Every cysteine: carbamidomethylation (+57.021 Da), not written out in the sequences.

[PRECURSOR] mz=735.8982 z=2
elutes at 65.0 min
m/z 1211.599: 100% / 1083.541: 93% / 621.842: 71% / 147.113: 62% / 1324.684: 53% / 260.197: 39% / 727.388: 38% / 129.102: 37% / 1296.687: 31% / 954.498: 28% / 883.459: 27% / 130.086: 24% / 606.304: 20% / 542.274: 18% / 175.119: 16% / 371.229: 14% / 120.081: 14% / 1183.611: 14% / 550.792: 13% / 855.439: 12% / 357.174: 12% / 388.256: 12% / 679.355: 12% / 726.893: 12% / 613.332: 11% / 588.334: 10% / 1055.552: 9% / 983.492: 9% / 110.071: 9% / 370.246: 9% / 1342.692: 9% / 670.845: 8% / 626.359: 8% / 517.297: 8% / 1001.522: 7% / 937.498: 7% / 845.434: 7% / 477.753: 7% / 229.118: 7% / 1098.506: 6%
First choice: LDQLRQEAEQLK, very strong, 99%
Modifications: none
Formula: C62H107N19O22
Calculated mass: 1469.7838 Da
Backbone bonds with an ion: 9 of 11
Cleavage: one end was not made by the enzyme
Fragment ions:
m/z 1211.599: 100% b_10 / 1083.541: 93% b_9 / 621.842: 71% y_10++ / 147.113: 62% y_1 / 1324.684: 53% b_11 / 260.197: 39% y_2 / 727.388: 38% precursor-NH3++ / 129.102: 37% y_1-H2O / 1296.687: 31% a_11 / 954.498: 28% b_8 / 883.459: 27% b_7 / 130.086: 24% y_1-NH3 / 606.304: 20% b_10++ / 542.274: 18% b_9++ / 175.119: 16% ? / 371.229: 14% y_3-NH3 / 120.081: 14% ? / 1183.611: 14% a_10 / 550.792: 13% ? / 855.439: 12% ? / 357.174: 12% b_3 / 388.256: 12% y_3 / 679.355: 12% y_11++ / 726.893: 12% precursor-H2O++ / 613.332: 11% y_10-NH3++ / 588.334: 10% y_5 / 1055.552: 9% a_9 / 983.492: 9% ? / 110.071: 9% ? / 370.246: 9% y_3-H2O / 1342.692: 9% ? / 670.845: 8% y_11-NH3++ / 626.359: 8% b_5 / 517.297: 8% y_4 / 1001.522: 7% ? / 937.498: 7% ? / 845.434: 7% y_7 / 477.753: 7% b_8++ / 229.118: 7% b_2 / 1098.506: 6% ?

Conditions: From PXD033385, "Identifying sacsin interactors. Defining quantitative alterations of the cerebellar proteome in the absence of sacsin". Organisms in this study: Homo sapiens and Mus musculus. Mouse cerebellum lysed in 8 M urea, in-solution trypsin digestion, label-free nLC-ESI-MS/MS on Orbitrap Exploris 480; sacsin immunoprecipitation eluates from differentiated SH-SY5Y cells analysed on Q Exactive HF. Conditions of this sample: strain: C57BL/6; material: cerebellum; genotype: Sacs knockout; extract: whole tissue lysate (8 M urea); method: Orbitrap Exploris 480. The digesting enzyme was trypsin. Note that fragmentation was by HCD.